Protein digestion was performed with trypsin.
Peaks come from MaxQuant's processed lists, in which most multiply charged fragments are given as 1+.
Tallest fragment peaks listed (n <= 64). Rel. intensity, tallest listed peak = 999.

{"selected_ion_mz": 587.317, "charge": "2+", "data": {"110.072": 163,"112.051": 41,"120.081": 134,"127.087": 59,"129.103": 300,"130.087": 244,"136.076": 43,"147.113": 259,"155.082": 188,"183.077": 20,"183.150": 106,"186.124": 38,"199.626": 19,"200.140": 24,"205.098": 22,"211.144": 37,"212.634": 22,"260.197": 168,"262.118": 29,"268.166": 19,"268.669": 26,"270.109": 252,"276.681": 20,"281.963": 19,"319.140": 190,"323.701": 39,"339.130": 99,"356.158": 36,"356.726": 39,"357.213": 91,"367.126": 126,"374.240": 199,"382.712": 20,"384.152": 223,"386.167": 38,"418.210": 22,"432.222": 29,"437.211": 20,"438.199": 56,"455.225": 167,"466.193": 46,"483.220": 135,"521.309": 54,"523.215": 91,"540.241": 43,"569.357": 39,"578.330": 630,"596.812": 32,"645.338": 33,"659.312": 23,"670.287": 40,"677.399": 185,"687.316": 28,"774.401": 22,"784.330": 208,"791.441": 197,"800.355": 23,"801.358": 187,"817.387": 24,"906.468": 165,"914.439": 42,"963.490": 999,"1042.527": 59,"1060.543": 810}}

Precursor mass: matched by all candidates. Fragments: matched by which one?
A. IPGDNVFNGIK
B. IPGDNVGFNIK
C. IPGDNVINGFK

B (IPGDNVGFNIK). Looking at matched b and y ions, we get 11 for A, 13 for B and 9 for C.

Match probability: 99%
Explained peaks: 120.081: imm(F), 127.087: internal PG-CO, 129.103: y1-H2O, 130.087: y1-NH3, 147.113: y1, 155.082: internal PG, 183.150: a2, 205.098: internal GF, 211.144: b2, 260.197: y2, 262.118: internal FN, 268.166: b3, 270.109: internal PGD, 319.140: internal GFN, 357.213: y3-NH3, 374.240: y3, 384.152: internal PGDN, 386.167: internal GDNV, 418.210: internal NVGF, 432.222: internal GFNI, 483.220: internal PGDNV, 521.309: y4, 540.241: internal PGDNVG, 578.330: y5, 677.399: y6, 791.441: y7, 906.468: y8, 914.439: b9, 963.490: y9, 1042.527: y10-H2O, 1060.543: y10